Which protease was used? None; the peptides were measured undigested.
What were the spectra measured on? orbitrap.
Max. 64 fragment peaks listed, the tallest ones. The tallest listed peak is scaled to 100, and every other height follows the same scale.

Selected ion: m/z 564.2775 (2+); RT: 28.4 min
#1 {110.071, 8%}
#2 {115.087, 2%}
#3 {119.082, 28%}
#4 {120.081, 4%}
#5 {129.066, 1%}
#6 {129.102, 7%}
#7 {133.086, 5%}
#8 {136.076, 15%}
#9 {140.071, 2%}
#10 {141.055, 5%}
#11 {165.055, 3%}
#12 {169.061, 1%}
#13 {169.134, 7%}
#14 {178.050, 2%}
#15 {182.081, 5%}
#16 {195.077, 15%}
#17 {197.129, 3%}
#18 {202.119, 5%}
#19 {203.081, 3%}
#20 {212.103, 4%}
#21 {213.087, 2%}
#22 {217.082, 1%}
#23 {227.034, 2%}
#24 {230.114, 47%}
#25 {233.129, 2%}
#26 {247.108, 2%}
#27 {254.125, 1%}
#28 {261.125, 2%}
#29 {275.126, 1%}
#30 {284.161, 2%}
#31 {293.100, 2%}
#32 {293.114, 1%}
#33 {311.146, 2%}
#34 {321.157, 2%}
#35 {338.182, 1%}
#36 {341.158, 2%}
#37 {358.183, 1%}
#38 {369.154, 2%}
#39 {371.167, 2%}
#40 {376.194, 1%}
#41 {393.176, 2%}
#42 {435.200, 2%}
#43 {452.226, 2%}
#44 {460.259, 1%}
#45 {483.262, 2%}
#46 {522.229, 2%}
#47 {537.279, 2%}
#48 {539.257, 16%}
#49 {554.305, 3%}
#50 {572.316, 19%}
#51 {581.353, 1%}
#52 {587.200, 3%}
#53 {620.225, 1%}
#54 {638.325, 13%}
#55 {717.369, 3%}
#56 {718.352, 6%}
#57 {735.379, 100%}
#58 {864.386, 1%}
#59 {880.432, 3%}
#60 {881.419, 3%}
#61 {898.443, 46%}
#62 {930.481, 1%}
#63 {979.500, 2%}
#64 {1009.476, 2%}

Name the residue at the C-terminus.
Residue: tyrosine (Y).

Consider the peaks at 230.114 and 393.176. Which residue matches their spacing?
A difference of 163.062 is observed; it matches tyrosine (Y), residue mass 163.063.

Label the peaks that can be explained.
136.076 [imm. Y] | 169.134 [int PV-CO] | 182.081 [y1] | 197.129 [int PV] | 202.119 [a2] | 212.103 [b2-H2O] | 213.087 [b2-NH3] | 230.114 [b2] | 261.125 [y4-H2O^2] | 284.161 [int PVS] | 321.157 [y2-NH3] | 338.182 [y2] | 358.183 [int SNR] | 393.176 [b3] | 435.200 [y3-NH3] | 452.226 [y3] | 522.229 [y4-NH3] | 539.257 [y4] | 554.305 [int PVSNR] | 638.325 [y5] | 717.369 [y6-H2O] | 718.352 [y6-NH3] | 735.379 [y6] | 880.432 [y7-H2O] | 881.419 [y7-NH3] | 898.443 [y7] | 1009.476 [y8-NH3]

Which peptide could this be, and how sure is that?
TQYPVSNRY
Certainty: almost certain
Other possibilities: none found

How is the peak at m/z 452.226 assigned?
The m/z 452.226 peak is y3, meaning the last 3 residues (NRY), charge 1+.

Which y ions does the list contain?
y1, y2, y3, y4, y5, y6 and y7.